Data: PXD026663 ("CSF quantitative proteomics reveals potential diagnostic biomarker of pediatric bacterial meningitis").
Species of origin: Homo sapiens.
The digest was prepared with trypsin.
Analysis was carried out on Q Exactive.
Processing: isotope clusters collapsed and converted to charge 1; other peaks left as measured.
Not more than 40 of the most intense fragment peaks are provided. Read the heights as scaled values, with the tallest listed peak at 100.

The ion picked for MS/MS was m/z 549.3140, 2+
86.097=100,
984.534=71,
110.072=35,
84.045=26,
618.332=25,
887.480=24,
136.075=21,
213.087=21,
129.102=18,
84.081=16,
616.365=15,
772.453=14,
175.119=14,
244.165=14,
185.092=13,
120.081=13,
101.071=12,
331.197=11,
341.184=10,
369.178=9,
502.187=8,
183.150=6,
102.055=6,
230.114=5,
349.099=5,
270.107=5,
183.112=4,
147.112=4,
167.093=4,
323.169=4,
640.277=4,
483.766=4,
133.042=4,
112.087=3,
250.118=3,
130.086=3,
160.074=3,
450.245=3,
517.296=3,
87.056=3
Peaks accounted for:
- y1 +K, 147.11
- y2 +P, 244.17
- y3 +S, 331.20
- y5 +SV, 517.30
- y6 +V, 616.37
- y8 +GV, 772.45
- y9 +D, 887.48
- y10 +P, 984.53
- y1-H2O, 129.10
- y1-NH3, 130.09
- y10-H2O²⁺, 483.77
- a2, 183.15
- internal-SP, 185.09
- internal-PD, 213.09
- internal-PDG, 270.11
- internal-PDGV, 369.18
- immonium K-NH3, 84.08
- immonium L/I, 86.10
Sequences that fit:
1. IPDGVVSVSPK (0.99)
PTMs: none
Elemental formula: C49H84N12O16
Precursor mass error: +0.6 ppm
Bonds covered: 8 of 10
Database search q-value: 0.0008
Protein: Calsyntenin-1 (CLSTN1, O94985)
Residues: 373-383
Organism: Homo sapiens
Observed mass: 1096.613 Da
Residues whose order the peaks leave open: G4-V5, S7-V8